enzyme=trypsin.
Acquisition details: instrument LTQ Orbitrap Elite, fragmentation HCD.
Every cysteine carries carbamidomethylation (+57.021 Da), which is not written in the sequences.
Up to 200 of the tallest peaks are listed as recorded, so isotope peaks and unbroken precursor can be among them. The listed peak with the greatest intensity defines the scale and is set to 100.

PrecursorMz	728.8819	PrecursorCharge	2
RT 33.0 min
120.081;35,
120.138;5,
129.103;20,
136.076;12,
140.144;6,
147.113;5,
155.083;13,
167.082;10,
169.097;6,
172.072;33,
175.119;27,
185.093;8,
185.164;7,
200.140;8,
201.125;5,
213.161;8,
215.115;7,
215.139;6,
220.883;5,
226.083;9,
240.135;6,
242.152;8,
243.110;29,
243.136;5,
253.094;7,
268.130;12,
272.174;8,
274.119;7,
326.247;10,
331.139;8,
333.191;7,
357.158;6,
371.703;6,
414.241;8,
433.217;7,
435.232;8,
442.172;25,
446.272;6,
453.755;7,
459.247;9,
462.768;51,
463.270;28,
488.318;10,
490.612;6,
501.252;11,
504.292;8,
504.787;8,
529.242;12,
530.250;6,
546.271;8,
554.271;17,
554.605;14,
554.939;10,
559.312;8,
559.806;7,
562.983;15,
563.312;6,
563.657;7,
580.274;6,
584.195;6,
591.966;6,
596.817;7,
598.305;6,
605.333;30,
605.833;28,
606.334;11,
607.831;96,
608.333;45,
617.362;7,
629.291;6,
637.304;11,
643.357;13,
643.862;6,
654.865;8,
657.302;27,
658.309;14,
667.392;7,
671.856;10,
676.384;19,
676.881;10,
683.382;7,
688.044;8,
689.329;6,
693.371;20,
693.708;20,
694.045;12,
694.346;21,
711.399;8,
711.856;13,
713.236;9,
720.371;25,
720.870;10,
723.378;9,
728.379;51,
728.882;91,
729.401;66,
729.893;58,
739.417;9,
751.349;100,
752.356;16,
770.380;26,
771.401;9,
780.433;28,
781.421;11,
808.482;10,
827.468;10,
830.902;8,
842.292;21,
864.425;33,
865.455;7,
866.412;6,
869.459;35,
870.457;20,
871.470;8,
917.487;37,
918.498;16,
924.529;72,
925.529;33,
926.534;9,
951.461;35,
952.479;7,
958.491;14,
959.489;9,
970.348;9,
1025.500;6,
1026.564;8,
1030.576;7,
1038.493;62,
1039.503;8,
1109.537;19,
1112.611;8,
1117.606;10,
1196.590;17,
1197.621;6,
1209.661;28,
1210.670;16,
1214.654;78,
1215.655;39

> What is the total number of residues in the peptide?
A total of 13 residues.

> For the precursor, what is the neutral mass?
The expression (m/z − 1.00728) × 2 evaluates to 1455.749 Da.

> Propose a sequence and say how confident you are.
NGAPSLHYESILR
How sure: 0.99
Could also be: none close

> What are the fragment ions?
136.076 imm(Y)
172.072 b2
175.119 y1
215.115 a3
226.083 b3-NH3
243.110 b3
459.247 y7²⁺
488.318 y4
559.312 y9²⁺
607.831 y10²⁺
608.333 y10²⁺ 13C
617.362 y5
643.357 y11²⁺
643.862 y11²⁺ 13C
671.856 y12²⁺
720.371 prec-NH3²⁺
720.870 prec-NH3²⁺ 13C
728.882 prec²⁺
780.433 y6
917.487 y7
1030.576 y8
1117.606 y9
1197.621 y10-NH3
1214.654 y10
1215.655 y10 13C

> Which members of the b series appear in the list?
b2 and b3.

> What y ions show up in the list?
y1, y4, y5, y6, y7, y8, y9, y10, y11 and y12.